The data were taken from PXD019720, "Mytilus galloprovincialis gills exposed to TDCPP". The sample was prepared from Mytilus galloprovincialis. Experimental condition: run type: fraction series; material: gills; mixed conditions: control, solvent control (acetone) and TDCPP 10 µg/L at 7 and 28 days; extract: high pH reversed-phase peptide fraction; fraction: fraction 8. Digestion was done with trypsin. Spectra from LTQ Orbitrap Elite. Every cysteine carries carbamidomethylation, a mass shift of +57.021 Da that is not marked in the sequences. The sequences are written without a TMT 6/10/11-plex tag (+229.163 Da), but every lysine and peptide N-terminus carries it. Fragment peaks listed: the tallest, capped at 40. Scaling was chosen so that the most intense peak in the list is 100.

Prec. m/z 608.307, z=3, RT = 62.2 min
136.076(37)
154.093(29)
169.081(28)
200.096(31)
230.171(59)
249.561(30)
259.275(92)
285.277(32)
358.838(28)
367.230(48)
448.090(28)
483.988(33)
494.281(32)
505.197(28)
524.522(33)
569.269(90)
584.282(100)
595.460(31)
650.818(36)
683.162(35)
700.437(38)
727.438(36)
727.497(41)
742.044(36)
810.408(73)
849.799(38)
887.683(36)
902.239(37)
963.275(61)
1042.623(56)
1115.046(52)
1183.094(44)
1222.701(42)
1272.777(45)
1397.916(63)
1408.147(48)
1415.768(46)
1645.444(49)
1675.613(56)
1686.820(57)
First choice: HGCISGTAQLGYSSR (fairly high)
Mods: only the fixed ones
Chemical formula: C73[13C]4H124N23[15N]O25S
Monoisotopic mass: 1821.8995 Da
Protein match: H-type lectin domain-containing protein (MGAL_10B084032, A0A8B6FPI5)
Location: 78-92
Protein's organism: Mytilus galloprovincialis
Precursor neutral mass: 1821.899 Da
Interpreted peaks:
immonium Y	136.08
tag ion	230.17
b1	367.23
y5	569.27
b3	584.28
y7	810.41